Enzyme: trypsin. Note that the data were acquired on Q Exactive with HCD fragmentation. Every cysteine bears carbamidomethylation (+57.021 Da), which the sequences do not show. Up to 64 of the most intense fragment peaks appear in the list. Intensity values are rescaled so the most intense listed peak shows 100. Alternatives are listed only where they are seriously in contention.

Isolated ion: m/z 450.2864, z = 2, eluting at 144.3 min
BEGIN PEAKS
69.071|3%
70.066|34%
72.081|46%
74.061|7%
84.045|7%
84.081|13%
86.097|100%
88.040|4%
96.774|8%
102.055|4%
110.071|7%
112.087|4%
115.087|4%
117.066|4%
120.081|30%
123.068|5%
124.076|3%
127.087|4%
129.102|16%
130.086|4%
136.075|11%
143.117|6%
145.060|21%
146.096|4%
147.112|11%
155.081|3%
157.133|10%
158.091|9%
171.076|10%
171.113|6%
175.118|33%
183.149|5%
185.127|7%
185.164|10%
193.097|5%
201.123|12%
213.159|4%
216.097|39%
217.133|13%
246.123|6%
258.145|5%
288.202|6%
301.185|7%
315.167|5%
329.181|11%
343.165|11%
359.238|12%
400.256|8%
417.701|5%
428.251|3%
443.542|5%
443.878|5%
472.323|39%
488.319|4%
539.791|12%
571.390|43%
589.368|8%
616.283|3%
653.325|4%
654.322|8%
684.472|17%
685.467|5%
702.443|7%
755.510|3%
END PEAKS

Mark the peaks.
175.118 [y1], 288.202 [y2], 359.238 [y3], 472.323 [y4], 571.390 [y5], 684.472 [y6], 755.510 [y7], 145.060 [b2], 216.097 [b3], 329.181 [b4], 428.251 [b5], 158.091 [y1-NH3], 117.066 [a2], 301.185 [a4], 400.256 [a5], 157.133 [internal-AL-CO], 185.127 [internal-AL], 185.164 [internal-LV-CO], 213.159 [internal-LV], 72.081 [imm. V], 86.097 [imm. L/I], 112.087 [imm. R-NH3]

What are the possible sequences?
1. SGALVLAIR, confident

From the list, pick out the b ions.
b2, b3, b4 and b5.

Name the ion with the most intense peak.
m/z 86.097 is assigned as imm. L/I, that is, the immonium ion of leucine or isoleucine.

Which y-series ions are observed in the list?
y1, y2, y3, y4, y5, y6 and y7.

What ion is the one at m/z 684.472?
m/z 684.472 corresponds to y6, i.e. the last 6 residues (LVLAIR), charge 1+.